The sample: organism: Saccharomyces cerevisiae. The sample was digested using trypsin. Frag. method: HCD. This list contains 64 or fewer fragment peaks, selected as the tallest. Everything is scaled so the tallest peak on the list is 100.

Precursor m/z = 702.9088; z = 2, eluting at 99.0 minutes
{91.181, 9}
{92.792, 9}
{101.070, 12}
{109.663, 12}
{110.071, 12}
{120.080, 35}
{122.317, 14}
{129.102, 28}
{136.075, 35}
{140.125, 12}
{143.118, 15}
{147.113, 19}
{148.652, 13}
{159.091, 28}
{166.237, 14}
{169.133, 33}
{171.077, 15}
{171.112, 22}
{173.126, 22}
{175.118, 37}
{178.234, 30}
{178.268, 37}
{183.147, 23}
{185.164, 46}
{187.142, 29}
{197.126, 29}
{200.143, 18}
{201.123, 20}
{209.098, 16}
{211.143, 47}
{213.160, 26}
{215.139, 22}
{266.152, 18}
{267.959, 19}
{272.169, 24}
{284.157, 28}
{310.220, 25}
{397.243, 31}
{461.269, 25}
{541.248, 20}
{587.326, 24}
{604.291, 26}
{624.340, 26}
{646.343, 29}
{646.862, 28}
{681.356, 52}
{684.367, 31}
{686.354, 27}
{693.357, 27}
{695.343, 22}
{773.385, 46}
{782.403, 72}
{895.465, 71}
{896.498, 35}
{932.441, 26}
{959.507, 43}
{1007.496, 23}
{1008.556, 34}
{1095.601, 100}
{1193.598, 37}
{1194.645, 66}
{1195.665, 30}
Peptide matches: {"IPVSIITGYLGSGK": 0.99}
Modifications: none
Elemental formula: C65H109N15O19
Error: +0.4 ppm
Bonds covered: 8 of 13
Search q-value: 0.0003
Order taken from the database: I1-P2, L10-G13
Assigned peaks: y1 (147.113); y5 (461.269); y6 (624.340); y7 (681.356); y8 (782.403); y11 (1095.601); b2 (211.143); b4 (397.243); y1-H2O (129.102); a2 (183.147); int(PVS-H2O) (266.152); int(PVS) (284.157); Y immonium (136.075)